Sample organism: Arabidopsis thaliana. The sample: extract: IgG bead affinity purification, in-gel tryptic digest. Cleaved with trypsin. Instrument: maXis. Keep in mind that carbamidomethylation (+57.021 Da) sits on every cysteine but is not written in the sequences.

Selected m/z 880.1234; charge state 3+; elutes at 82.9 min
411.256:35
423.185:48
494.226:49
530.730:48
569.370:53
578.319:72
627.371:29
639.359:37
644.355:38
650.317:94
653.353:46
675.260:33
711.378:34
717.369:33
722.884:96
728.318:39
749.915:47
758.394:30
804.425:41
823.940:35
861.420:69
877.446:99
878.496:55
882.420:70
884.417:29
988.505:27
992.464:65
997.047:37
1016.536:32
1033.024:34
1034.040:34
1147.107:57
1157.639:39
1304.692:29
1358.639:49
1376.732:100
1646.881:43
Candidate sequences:
* [Gln->pyro-Glu]-QLVAQGHVLDLFASALDQVGVAEM[Oxidation]K (0.90)
Modifications: cyclisation to pyroglutamate on the N-terminus and oxidation on M24; Formula: C117H188N30O37S; Cleavages seen: 8 of 24; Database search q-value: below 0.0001; Neutral mass: 2637.348 Da; Stretches of unproven order: Q1-H7, V8-L11, A13-L16, Q18-V19, G20-V21, E23-K25
Ions assigned:
411.256:35 ?
423.185:48 y3
494.226:49 y4
530.730:48 ?
569.370:53 ?
578.319:72 ?
627.371:29 ?
639.359:37 ?
644.355:38 ?
650.317:94 y6
653.353:46 ?
675.260:33 ?
711.378:34 ?
717.369:33 b7
722.884:96 b14-18^2
728.318:39 ?
749.915:47 ?
758.394:30 b15-18^2
804.425:41 ?
823.940:35 b16^2
861.420:69 ?
877.446:99 y8
878.496:55 ?
882.420:70 ?
884.417:29 ?
988.505:27 ?
992.464:65 y9
997.047:37 ?
1016.536:32 ?
1033.024:34 ?
1034.040:34 ?
1147.107:57 ?
1157.639:39 b11
1304.692:29 b12
1358.639:49 ?
1376.732:100 ?
1646.881:43 b16